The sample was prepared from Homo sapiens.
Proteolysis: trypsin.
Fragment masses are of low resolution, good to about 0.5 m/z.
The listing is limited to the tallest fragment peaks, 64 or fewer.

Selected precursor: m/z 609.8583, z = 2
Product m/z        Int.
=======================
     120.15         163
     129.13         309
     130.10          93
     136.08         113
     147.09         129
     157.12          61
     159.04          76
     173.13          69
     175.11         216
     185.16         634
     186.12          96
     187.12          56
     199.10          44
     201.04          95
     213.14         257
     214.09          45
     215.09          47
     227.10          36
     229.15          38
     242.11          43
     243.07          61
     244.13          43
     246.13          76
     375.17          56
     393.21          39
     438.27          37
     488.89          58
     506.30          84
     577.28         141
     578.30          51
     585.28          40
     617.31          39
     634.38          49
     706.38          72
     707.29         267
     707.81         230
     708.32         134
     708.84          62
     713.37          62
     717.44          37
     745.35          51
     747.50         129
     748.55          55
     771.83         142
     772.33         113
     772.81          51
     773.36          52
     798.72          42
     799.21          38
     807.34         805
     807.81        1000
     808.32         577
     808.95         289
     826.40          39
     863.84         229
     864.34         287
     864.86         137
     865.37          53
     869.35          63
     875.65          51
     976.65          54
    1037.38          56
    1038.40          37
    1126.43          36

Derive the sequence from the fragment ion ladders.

The precursor, m/z 609.8583 with charge state 2+, has neutral mass 1217.702 Da.

y ions in order from the C-terminus, measured from water plus a proton (19.018):
y1 147.09: +128.07 = K/Q
y2 246.13: +99.04 = V
y3 393.21: +147.08 = F
y4 506.30: +113.09 = L/I
y5 634.38: +128.08 = K/Q
y6 747.50: +113.12 = L/I
y7 875.65: +128.15 = K/Q
y8 976.65: +101.00 = T
Delta (MH+ - last y): 242.06 = a mass that would fit E + L/I, or K/Q + N

From the N-terminus, the b series, with one proton (1.007) as its origin:
b2 243.07: +242.06 = a mass that would fit E + L/I, or K/Q + N
b? 585.28: +342.21 = a mass that would fit R + W
b? 713.37: +128.09 = K/Q
b? 826.40: +113.03 = L/I
What remains between the final b ion and the whole peptide (MH+, less water)? 374.30 = a gap, not read here

Sequence with mass gaps: [242.06]T(K/Q)L(K/Q)LFV(K/Q). Any L could be I.

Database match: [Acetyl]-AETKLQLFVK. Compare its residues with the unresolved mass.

[Acetyl]-AE accounts for the 242.06 gap (calc. 242.090).
Whole peptide: calculated 1217.702 Da, measured 1217.702.

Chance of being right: 99%
Peak identities:
ion	m/z
immonium F	120.15
y(1)-H2O	129.13
y(1)	147.09
a(2)	215.09
y(2)-NH3	229.15
b(2)	243.07
y(2)	246.13
y(3)-H2O	375.17
y(3)	393.21
y(7)²⁺	438.27
y(8)²⁺	488.89
y(4)	506.30
b(5)	585.28
y(5)-NH3	617.31
y(5)	634.38
b(6)	713.37
y(6)	747.50
y(6) isotope	748.55
b(7)	826.40
y(7)	875.65
y(8)	976.65